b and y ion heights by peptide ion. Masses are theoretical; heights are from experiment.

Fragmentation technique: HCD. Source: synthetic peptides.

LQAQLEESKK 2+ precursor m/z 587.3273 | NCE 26
1060.563: 2 (y9)
1027.542: 3 (b9)
932.505: 100 (y8)
861.468: 16 (y7)
733.409: 12 (y6)
683.372: 2 (b6)
620.325: 10 (y5)
554.330: 2 (b5)
530.785: 20 (y9²⁺)
491.282: 4 (y4)
466.756: 8 (y8²⁺)
441.246: 4 (b4)
362.240: 5 (y3)
313.187: 11 (b3)
275.208: 1 (y2)
242.150: 52 (b2)
147.113: 6 (y1)

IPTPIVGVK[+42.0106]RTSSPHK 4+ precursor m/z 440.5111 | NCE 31
1138.633: 1 (y10)
774.946: 1 (y14²⁺)
724.423: 19 (y13²⁺)
678.419: 1 (b7)
675.896: 5 (y12²⁺)
619.354: 44 (y11²⁺)
569.820: 100 (y10²⁺)
541.309: 13 (y9²⁺)
522.329: 36 (b5)
491.775: 15 (y8²⁺)
483.284: 13 (y13³⁺)
468.257: 3 (y4)
413.239: 2 (y11³⁺)
409.245: 19 (b4)
406.722: 1 (y7²⁺)
380.216: 1 (y10³⁺)
312.192: 12 (b3)
284.172: 3 (y2)
278.148: 3 (y5²⁺)
211.144: 14 (b2)
147.113: 6 (y1)

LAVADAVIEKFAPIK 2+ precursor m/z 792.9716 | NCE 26
1438.830: 7 (b14)
1400.815: 9 (y13)
1301.746: 48 (y12)
1230.709: 52 (y11)
1228.694: 39 (b12)
1157.656: 16 (b11)
1115.682: 42 (y10)
1044.645: 56 (y9)
1010.588: 5 (b10)
945.577: 95 (y8)
882.493: 10 (b9)
832.493: 46 (y7)
753.451: 12 (b8)
736.430: 37 (y14²⁺)
703.450: 27 (y6)
700.911: 100 (y13²⁺)
663.377: 3 (b13²⁺)
651.377: 62 (y12²⁺)
640.366: 33 (b7)
615.858: 17 (y11²⁺)
614.850: 2 (b12²⁺)
579.332: 1 (b11²⁺)
575.355: 20 (y5)
558.345: 13 (y10²⁺)
541.298: 38 (b6)
522.826: 2 (y9²⁺)
470.261: 26 (b5)
428.287: 23 (y4)
357.250: 63 (y3)
355.234: 15 (b4)
284.197: 40 (b3)
260.197: 2 (y2)
185.128: 41 (b2)
147.113: 17 (y1)

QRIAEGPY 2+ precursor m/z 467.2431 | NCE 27
805.420: 2 (y7)
655.352: 100 (b6)
598.331: 31 (b5)
469.288: 11 (b4)
465.198: 2 (y4)
398.251: 3 (b3)
376.706: 6 (b7²⁺)
336.155: 19 (y3)
328.180: 8 (b6²⁺)
285.167: 4 (b2)
279.134: 49 (y2)